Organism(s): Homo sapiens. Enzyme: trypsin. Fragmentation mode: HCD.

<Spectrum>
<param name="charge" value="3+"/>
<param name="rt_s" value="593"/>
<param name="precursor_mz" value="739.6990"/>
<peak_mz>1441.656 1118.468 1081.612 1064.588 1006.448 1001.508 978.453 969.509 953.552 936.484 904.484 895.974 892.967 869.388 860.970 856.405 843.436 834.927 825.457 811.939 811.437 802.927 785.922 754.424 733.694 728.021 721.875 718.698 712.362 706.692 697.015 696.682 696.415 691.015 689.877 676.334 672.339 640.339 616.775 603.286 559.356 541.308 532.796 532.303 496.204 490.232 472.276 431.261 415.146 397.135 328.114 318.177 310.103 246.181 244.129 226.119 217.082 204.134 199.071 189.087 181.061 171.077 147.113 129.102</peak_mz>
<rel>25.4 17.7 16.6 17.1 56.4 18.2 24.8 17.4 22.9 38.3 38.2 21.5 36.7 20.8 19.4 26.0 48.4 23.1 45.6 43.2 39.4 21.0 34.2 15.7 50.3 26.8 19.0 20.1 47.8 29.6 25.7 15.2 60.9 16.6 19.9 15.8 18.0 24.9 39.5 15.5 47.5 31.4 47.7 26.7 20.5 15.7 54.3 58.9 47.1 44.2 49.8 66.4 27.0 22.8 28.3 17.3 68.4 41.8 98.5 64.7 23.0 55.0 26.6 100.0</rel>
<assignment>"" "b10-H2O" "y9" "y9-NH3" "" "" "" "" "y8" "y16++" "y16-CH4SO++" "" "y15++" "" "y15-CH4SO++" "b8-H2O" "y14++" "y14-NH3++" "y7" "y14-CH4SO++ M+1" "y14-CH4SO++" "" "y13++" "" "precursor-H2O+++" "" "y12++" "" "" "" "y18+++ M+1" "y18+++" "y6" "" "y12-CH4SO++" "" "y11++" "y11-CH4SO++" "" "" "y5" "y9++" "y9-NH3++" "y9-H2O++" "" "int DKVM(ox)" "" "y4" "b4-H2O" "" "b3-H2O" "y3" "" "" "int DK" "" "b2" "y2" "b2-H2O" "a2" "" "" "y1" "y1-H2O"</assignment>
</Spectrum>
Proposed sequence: ESESVDKVM(ox)DQKEHKLNGK - firm
Modifications: oxidation on M9
Monoisotopic mass: 2216.0743 Da
Mass error: +0.4 ppm
From protein: Heterogeneous nuclear ribonucleoprotein D0 (HNRNPD, Q14103)
Protein positions: 147-165
Protein's organism: Homo sapiens
Order not shown by the fragments: M9-D10